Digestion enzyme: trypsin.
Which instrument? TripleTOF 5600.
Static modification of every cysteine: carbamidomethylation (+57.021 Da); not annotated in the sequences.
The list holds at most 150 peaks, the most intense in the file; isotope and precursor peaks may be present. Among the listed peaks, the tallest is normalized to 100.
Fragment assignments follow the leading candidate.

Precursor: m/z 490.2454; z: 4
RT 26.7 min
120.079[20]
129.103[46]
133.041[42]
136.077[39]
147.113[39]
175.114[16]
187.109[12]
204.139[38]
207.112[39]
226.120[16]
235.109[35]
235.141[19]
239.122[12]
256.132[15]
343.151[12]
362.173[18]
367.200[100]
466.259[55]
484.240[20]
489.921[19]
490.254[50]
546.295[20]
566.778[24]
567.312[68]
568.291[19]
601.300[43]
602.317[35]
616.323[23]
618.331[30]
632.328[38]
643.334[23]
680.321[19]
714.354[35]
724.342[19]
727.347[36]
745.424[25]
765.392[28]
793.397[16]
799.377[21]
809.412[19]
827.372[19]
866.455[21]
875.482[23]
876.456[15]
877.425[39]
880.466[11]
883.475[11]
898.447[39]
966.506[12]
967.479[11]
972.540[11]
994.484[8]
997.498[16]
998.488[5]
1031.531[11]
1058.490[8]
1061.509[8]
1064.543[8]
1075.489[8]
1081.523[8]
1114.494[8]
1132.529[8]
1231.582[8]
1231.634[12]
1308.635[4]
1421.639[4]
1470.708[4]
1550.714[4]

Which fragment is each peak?
y1 (147.113) | y3 (367.200) | y4 (466.259) | y5 (567.312) | y6 (727.347) | y10 (1081.523) | b2 (235.109) | b6 (714.354) | b7 (877.425) | b10 (1132.529) | b10++ (566.778) | b11 (1231.634) | b11++ (616.323) | y1-H2O (129.103) | y2-NH3 (187.109) | y9-NH3++ (484.240) | b9-NH3 (1058.490) | a2 (207.112) | internal PTG (256.132) | internal YPT (362.173) | imm Y (136.077)

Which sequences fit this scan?
AYVKDHYPTGVCTVYGK
Confidence: near certain, 99%
Other contenders: none close

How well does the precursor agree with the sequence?
Compared with the calculated m/z (490.2424), the error amounts to +6.2 ppm.

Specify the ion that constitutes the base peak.
m/z 367.200 is labelled y3, which refers to the last 3 residues (YGK), charge 1+.